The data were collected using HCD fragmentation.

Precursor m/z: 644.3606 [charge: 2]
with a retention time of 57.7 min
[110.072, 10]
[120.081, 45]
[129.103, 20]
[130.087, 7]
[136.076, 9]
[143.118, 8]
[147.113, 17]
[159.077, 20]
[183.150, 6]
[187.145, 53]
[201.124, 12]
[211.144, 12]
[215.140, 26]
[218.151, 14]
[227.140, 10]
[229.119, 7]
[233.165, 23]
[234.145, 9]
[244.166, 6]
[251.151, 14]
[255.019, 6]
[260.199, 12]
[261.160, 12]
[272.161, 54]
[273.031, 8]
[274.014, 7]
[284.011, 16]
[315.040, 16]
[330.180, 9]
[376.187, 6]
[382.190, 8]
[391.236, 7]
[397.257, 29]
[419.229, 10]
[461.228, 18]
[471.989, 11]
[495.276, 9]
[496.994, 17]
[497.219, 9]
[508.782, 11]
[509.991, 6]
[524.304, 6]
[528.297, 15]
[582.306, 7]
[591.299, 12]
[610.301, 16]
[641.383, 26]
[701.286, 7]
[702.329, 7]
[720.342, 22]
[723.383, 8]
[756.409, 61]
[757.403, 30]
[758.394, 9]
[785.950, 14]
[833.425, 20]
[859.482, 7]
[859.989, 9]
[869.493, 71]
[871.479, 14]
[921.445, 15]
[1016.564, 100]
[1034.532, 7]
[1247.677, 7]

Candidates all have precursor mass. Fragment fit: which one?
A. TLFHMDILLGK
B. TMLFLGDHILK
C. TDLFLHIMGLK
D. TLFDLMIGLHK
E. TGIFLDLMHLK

Best fit: E

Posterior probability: 99%
Assignments: y1 = 147.113, y2 = 260.199, y3 = 397.257, y4 = 528.297, y5 = 641.383, y6 = 756.409, y7 = 869.493, y8 = 1016.564, y8^2 = 508.782, b2 = 159.077, b3 = 272.161, b4 = 419.229, y1-18 = 129.103, y1-17 = 130.087, a3 = 244.166, a4 = 391.236, int LD-28 = 201.124, int LD = 229.119, int IF-28 = 233.165, int HL = 251.151, int IF = 261.160, int FLD = 376.187, int LMH = 382.190, int LMHL = 495.276, int DLMH = 497.219, imm H = 110.072, imm F = 120.081